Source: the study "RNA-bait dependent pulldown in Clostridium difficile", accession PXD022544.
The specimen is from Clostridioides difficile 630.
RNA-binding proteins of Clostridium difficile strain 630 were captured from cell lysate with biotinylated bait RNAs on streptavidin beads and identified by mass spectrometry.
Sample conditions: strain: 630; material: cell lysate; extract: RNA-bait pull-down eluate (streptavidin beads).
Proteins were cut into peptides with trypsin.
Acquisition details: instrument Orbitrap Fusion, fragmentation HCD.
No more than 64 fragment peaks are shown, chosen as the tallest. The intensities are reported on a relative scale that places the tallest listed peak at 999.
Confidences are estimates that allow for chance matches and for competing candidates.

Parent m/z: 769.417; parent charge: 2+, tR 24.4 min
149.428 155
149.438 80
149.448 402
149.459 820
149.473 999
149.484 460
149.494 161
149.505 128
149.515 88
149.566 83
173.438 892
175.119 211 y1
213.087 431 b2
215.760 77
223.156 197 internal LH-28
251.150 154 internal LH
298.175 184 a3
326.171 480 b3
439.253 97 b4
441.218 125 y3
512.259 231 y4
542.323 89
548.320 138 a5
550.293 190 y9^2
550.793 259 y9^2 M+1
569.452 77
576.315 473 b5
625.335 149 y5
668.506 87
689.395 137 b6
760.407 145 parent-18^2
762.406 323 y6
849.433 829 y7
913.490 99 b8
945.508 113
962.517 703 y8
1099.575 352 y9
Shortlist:
#1 (+26.02)-EGLLHISHIAHER	probable
PTMs: an acetaldehyde adduct on the N-terminus
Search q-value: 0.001
Source protein: Polyribonucleotide nucleotidyltransferase (pnp, Q18BI4)
Position in protein: 648-660
Species: Clostridioides difficile
Stretches of unproven order: E1-G2, H11-E12